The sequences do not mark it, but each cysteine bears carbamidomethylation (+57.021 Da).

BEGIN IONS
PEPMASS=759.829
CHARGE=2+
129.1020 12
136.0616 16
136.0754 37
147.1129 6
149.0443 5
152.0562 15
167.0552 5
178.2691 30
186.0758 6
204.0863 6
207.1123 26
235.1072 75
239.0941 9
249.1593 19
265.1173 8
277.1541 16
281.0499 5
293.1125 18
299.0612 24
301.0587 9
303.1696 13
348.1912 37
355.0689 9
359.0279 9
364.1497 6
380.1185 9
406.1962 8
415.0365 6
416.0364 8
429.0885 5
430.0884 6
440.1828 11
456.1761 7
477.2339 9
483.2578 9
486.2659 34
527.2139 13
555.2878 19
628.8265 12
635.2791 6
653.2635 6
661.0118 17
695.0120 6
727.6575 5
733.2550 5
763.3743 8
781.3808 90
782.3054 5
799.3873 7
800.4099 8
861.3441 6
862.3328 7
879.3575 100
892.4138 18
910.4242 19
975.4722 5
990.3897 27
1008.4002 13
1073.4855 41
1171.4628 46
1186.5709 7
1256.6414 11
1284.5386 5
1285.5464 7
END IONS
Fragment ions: y7 (879.3575), y7-H3PO4 (781.3808), b2 (235.1072), y9 (1171.4628), y9-H3PO4 (1073.4855), b3 (348.1912), Imm-Y (136.0754), y4 (486.2659), y8-H2O (990.3897), a2 (207.1123), internal IY-CO (249.1593), y5-H3PO4 (555.2878), y8-H3PO4 (910.4242), internal YE (293.1125), internal IY (277.1541), y8 (1008.4002), y1-H2O (129.1020), y7^2 (440.1828), internal AIYE (477.2339), internal IYE (406.1962), internal YE-CO (265.1173), y10 13C (1285.5464), y10-H3PO4 (1186.5709), y7-NH3 (862.3328), y5 (653.2635), y7-H2O (861.3441), y1 (147.1129), internal PES[Phospho]PNQ (733.2550), y10 (1284.5386), y6 (782.3054)
Best hit: YAIYEPES[Phospho]PNQK
How sure: 99%
PTMs: phosphorylation on S8
Matched intensity: 68%
Bonds covered: 8 of 11
Order not fixed by the main ion series: Y1-A2, P9-Q11

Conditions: Species listed for the study: Saccharomyces cerevisiae and Homo sapiens. Conditions of this sample: extract: phosphopeptides (Fe(III)-IMAC enrichment). The instrument was Orbitrap Fusion Lumos.